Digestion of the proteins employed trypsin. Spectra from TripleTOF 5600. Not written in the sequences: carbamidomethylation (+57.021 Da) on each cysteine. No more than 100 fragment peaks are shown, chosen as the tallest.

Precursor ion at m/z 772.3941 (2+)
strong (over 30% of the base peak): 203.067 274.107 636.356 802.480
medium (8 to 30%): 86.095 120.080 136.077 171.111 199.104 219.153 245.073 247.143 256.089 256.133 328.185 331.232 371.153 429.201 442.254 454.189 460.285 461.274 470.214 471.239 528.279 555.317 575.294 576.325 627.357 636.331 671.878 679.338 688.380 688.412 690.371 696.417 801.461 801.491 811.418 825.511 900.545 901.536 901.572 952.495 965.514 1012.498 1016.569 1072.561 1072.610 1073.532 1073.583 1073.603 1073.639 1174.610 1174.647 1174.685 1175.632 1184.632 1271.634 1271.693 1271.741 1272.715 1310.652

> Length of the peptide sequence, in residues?
A total of 15 residues.

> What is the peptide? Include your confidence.
SDAPTGDVLLDEALK (0.99)

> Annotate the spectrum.
331.232 y3+; 460.285 y4+; 575.294 y5+; 688.380 y6+; 801.461 y7+; 900.545 y8+; 1072.561 y10+; 203.067 b2+; 274.107 b3+; 371.153 b4+; 442.254 y8-NH3++; 528.279 y10-NH3++; 256.089 b3-H2O+; 454.189 b5-H2O+; 328.185 DVL internal; 471.239 LLDE internal; 86.095 imm. L/I